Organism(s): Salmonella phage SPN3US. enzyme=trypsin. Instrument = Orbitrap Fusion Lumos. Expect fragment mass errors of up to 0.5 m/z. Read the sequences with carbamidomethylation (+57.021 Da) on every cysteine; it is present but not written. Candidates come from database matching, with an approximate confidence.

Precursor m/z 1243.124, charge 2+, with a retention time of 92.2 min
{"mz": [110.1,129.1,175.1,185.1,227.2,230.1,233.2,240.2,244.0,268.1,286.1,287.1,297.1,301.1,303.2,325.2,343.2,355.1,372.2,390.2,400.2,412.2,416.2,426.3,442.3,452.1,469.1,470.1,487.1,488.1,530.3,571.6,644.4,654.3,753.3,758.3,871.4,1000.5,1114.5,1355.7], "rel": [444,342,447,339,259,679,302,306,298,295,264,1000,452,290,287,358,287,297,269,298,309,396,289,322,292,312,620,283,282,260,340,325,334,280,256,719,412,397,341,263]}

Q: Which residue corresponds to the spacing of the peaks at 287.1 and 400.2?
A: The spacing of 113.1 matches leucine or isoleucine (L/I), whose residue mass is 113.1.

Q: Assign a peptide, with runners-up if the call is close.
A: NDGISIAQTTEGALNEINNNLQR, probability 99%

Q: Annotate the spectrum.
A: 175.1 = y1 +R; 303.2 = y2 +Q; 416.2 = y3 +L; 530.3 = y4 +N; 644.4 = y5 +N; 758.3 = y6 +N; 871.4 = y7 +I; 1000.5 = y8 +E; 1114.5 = y9 +N; 1355.7 = y12 +GAL; 230.1 = b2 +ND; 287.1 = b3 +G; 400.2 = b4 +I; 487.1 = b5 +S; 286.1 = y2-NH3; 469.1 = b5-H2O; 654.3 = b7-NH3; 372.2 = a4

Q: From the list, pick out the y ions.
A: y1, y2, y3, y4, y5, y6, y7, y8, y9 and y12.

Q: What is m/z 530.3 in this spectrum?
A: The peak at m/z 530.3 is y4: the last 4 residues (NLQR), charge 1+.

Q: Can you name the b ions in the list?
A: b2, b3, b4 and b5.

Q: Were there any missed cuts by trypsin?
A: It has none.